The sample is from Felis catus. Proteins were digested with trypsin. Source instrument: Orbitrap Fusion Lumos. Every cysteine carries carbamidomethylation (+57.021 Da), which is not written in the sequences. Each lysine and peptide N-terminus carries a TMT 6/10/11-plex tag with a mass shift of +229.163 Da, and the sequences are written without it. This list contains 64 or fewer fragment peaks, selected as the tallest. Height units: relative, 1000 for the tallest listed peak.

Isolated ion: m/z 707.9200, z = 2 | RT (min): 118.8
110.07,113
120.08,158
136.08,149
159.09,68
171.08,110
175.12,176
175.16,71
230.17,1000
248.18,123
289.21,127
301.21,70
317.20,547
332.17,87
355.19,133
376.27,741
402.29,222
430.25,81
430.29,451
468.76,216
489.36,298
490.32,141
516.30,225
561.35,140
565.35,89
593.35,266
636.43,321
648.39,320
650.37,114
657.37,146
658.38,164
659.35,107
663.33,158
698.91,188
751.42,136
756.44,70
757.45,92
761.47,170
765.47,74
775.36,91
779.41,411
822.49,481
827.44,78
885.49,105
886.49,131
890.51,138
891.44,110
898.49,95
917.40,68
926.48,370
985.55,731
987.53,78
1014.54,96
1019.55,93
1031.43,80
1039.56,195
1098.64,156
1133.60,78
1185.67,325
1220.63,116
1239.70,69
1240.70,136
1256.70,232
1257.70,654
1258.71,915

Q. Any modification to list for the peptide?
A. Negative.

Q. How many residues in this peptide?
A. 8 amino acid residues.

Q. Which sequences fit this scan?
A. {"SIYGEFLK": "99%"}

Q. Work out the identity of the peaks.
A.
y1: 376.27
y2: 489.36
y3: 636.43
y4: 765.47
y5: 822.49
y6: 985.55
y7: 1098.64
b1: 317.20
b2: 430.29
b3: 593.35
b4: 650.37
b5: 779.41
b6: 926.48
b7: 1039.56
a1: 289.21
a2: 402.29
a3: 565.35
a5: 751.42
a6: 898.49
precursor-H2O^2+: 698.91
immonium F: 120.08
immonium Y: 136.08
whole tag: 230.17

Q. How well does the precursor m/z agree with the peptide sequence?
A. Using the theoretical m/z of 707.9210, one obtains an error of -1.3 ppm.

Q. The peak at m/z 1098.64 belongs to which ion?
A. For m/z 1098.64, the assignment is y7: the last 7 residues (IYGEFLK), charge 1+.